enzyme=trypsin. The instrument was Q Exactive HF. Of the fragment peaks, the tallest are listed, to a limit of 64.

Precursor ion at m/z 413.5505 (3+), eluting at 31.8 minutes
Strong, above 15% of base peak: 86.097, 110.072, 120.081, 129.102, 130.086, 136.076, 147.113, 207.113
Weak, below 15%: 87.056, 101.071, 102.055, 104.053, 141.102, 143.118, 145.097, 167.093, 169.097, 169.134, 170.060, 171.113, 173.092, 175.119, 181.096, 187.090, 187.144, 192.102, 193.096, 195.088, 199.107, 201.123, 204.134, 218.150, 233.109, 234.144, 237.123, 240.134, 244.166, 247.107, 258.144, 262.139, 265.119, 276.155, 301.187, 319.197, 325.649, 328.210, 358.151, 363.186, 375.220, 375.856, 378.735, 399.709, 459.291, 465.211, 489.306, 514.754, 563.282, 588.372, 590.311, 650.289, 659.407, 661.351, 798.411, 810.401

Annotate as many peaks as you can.
86.10 -> immonium L/I | 129.10 -> y(1)-H2O | 147.11 -> y(1) | 110.07 -> immonium H | 130.09 -> y(1)-NH3 | 399.71 -> y(7)^2 | 258.14 -> y(2)-H2O | 661.35 -> y(6) | 171.11 -> PT-CO internal | 590.31 -> y(5) | 514.75 -> y(9)^2 | 563.28 -> y(10)^2 | 363.19 -> y(3) | 798.41 -> y(7) | 276.16 -> y(2) | 102.06 -> immonium E | 181.10 -> PT-H2O internal | 199.11 -> PT internal | 173.09 -> y(3)-H2O^2 | 87.06 -> immonium N | 465.21 -> PTEH internal | 375.86 -> y(10)^3 | 201.12 -> LS internal | 650.29 -> PTEHAN internal

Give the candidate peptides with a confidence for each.
- IPTEHANLSEK - confident